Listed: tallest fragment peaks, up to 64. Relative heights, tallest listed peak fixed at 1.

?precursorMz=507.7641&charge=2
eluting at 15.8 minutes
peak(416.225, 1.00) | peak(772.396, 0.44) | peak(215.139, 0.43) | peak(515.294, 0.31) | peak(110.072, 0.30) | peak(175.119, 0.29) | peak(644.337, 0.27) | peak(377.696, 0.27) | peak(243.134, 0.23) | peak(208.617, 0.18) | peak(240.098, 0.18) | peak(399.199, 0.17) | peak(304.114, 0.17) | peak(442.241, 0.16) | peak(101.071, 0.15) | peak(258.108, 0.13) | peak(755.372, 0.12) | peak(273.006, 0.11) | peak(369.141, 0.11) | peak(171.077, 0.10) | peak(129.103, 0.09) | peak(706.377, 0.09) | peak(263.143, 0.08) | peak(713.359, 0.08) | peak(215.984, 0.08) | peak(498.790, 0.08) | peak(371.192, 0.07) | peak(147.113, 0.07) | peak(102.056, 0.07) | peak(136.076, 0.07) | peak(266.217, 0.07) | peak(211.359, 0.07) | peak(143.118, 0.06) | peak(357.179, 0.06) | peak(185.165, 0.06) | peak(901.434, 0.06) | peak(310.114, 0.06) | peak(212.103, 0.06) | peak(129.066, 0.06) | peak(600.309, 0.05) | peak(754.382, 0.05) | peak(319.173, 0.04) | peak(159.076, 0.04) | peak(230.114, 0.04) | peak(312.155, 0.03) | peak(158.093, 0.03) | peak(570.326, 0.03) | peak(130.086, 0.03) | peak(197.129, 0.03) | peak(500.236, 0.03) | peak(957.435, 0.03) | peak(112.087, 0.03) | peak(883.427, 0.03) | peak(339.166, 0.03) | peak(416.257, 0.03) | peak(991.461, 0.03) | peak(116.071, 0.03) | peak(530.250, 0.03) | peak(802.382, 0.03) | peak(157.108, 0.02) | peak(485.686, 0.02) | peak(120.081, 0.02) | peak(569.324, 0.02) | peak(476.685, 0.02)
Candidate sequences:
1. LEQEVPGSR - very high
Mods: none
Calculated monoisotopic mass: 1013.5142 Da
Explained intensity: 66%
Cleavages seen: 7 of 8
Observed mass: 1013.514 Da
Residues the ladder does not order: G7-S8
Labelled peaks:
175.119 → y1
319.173 → y3
416.225 → y4
208.617 → y4²⁺
515.294 → y5
644.337 → y6
772.396 → y7
901.434 → y8
243.134 → b2
371.192 → b3
500.236 → b4
157.108 → y1-H2O
158.093 → y1-NH3
399.199 → y4-NH3
754.382 → y7-H2O
755.372 → y7-NH3
377.696 → y7-H2O²⁺
883.427 → y8-H2O
215.139 → a2
197.129 → internal-VP
230.114 → internal-EQ-CO
240.098 → internal-EQ-H2O
258.108 → internal-EQ
339.166 → internal-QEV-H2O
357.179 → internal-QEV
101.071 → imm(Q)
102.056 → imm(E)
112.087 → imm(R-NH3)

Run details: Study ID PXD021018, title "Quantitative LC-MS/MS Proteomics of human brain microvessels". Material from Homo sapiens was analysed. Sample details: material: brain microvessels; extract: tryptic peptides (FASP). Proteins were digested with trypsin. Instrument: Q Exactive HF; fragmentation: HCD.